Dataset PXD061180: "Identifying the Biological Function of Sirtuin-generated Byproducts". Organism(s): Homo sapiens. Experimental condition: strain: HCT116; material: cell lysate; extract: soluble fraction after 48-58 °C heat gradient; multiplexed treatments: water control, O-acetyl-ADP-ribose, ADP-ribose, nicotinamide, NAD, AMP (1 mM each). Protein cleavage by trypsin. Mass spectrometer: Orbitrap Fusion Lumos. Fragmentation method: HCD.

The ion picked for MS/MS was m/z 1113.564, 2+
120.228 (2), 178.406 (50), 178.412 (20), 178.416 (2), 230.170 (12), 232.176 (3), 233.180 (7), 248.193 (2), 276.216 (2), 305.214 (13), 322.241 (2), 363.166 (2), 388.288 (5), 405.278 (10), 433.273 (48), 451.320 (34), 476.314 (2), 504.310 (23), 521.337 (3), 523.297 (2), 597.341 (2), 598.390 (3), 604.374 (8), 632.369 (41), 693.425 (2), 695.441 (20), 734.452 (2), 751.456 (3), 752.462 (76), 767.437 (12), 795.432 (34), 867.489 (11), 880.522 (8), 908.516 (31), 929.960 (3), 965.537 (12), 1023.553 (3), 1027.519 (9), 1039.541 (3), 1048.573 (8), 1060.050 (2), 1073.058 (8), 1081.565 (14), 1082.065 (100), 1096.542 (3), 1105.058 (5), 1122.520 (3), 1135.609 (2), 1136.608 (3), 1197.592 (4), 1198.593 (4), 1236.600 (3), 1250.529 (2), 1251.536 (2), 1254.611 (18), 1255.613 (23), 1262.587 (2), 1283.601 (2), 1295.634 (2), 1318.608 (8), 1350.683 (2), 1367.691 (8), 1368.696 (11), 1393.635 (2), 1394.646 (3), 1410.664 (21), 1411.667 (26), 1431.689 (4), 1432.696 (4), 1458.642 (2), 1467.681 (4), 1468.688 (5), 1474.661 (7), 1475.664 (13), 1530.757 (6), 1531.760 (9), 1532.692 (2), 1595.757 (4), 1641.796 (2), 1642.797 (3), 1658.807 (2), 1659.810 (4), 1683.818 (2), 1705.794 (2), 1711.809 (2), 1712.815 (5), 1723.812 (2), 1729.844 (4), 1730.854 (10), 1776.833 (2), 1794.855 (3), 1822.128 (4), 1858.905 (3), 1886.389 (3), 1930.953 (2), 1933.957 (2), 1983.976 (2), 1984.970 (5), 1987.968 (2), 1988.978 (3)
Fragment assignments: 752.462 (y4), 433.273 (b1), 632.369 (b3), 795.432 (b4), 451.320 (y1), 908.516 (b5), 1411.667 (b10-CH4SO 13C), 504.310 (b2), 1255.613 (y9-CH4SO 13C), 1410.664 (b10-CH4SO), 695.441 (y3), 1254.611 (y9-CH4SO), 1081.565 (precursor-CH4SO 2+), 1475.664 (b10 13C), 305.214 (tag ion), 767.437 (a4), 965.537 (b6), 1368.696 (y10-CH4SO 13C), 867.489 (y5), 405.278 (a1), 1531.760 (y11-CH4SO 13C), 1027.519 (y6), 604.374 (a3), 1318.608 (y9), 1367.691 (y10-CH4SO), 880.522 (a5), 1048.573 (b7-CH4SO), 1474.661 (b10), 1530.757 (y11-CH4SO), 1105.058 (precursor-NH3 2+), 1468.688 (b11-CH4SO 13C), 1729.844 (y13-CH4SO), 1198.593 (y8-CH4SO 13C), 1197.592 (y8-CH4SO), 1432.696 (y10 13C), 1467.681 (b11-CH4SO), 1431.689 (y10), 1096.542 (y7-H2O), 1136.608 (b8-CH4SO 13C), 598.390 (y2), 1135.609 (b8-CH4SO), 1711.809 (b13-CH4SO), 476.314 (a2), 1658.807 (y12-CH4SO), 1776.833 (y13-NH3), 734.452 (y4-H2O), 363.166 (int. AQY), 1295.634 (b9-CH4SO), 1705.794 (y12-NH3)
ID: (tmtpro)-QAQYLGM(ox)SC(cam)DGPFK(tmtpro) [confident]
Chemical formula: C85[13C]14H154N20[15N]4O29S2 | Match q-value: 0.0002 | Observed mass: 2225.113 Da